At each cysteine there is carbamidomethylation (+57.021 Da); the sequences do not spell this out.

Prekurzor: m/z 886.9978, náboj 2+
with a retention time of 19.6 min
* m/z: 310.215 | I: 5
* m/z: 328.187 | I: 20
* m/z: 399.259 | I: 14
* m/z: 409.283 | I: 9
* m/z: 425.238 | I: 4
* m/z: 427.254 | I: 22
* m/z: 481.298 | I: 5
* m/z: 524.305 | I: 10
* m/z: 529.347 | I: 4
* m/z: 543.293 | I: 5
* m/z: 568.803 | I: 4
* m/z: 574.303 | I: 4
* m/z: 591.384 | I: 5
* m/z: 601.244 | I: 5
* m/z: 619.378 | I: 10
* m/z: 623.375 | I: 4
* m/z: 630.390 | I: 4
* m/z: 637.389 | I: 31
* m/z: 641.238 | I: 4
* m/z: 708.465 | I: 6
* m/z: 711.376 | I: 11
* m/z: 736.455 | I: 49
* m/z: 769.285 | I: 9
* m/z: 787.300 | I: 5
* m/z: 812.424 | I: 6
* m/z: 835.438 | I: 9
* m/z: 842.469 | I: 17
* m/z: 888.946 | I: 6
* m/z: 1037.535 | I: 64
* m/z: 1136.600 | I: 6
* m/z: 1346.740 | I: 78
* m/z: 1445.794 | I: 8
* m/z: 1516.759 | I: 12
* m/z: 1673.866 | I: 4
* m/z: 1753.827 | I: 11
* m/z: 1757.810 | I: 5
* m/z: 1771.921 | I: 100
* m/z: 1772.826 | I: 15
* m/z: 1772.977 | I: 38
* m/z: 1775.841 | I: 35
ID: VLDVPLVPGATPAPQGNK
Est. probability: 0.90
Formula: C80H133N21O24
Matched intensity: 60%
Backbone bonds with an ion: 8 of 17
Protein match: D-ribose pyranase (Amuc_2159, B2UPT8)
Species: Akkermansia muciniphila
Neutral mass: 1771.981 Da
Order not fixed by the main ion series: V1-D3, P8-A10, P12-A13, P14-K18
Fragment matches:
328.187 → b3
399.259 → a4
409.283 → internal VPLV
425.238 → internal LDVP
427.254 → b4
524.305 → b5
543.293 → y5
568.803 → y12^2
619.378 → b6-18
637.389 → b6
708.465 → a7
711.376 → y7
736.455 → b7
812.424 → y8
1037.535 → y11
1136.600 → y12
1346.740 → y14
1445.794 → y15
1772.977 → p

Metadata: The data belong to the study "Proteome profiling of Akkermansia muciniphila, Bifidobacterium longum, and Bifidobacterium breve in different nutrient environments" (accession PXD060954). Sample: Akkermansia muciniphila ATCC BAA-835. Conditions of this sample: strain: ATCC BAA-835; treatment: monoculture; medium: BHI base medium; material: cell pellet; time: 24 h. The sample was digested using trypsin. Recorded on timsTOF Pro.